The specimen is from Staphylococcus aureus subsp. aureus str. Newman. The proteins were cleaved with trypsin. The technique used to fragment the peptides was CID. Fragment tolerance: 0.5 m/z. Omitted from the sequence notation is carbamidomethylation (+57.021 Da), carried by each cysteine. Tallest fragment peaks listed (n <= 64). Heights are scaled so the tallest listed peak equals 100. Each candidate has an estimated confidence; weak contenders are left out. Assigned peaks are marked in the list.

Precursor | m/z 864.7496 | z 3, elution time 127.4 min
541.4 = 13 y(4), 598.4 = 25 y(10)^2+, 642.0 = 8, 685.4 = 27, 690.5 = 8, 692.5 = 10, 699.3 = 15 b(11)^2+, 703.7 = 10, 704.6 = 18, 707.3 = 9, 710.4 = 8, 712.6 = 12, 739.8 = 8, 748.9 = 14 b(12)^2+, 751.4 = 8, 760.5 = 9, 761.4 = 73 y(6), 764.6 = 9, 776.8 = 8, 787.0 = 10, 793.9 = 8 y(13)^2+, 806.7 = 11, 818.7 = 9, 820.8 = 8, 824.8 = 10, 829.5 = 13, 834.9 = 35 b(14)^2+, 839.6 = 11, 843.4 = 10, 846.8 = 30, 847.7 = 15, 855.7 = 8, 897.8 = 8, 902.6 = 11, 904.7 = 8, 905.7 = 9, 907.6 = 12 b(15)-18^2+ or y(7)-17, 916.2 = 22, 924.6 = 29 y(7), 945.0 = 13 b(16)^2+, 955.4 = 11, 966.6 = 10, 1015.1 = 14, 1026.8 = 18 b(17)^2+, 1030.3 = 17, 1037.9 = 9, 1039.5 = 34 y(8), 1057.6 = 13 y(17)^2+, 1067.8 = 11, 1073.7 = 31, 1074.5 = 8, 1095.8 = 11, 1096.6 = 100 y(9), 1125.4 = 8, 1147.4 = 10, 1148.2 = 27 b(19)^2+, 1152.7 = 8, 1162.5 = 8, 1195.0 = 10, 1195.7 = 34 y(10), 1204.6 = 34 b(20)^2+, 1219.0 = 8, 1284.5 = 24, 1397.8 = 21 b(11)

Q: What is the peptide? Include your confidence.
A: YSDILDK[Label:13C(6)15N(2)]YDYIVGDYGYDQLR[Label:13C(6)15N(4)] (firm)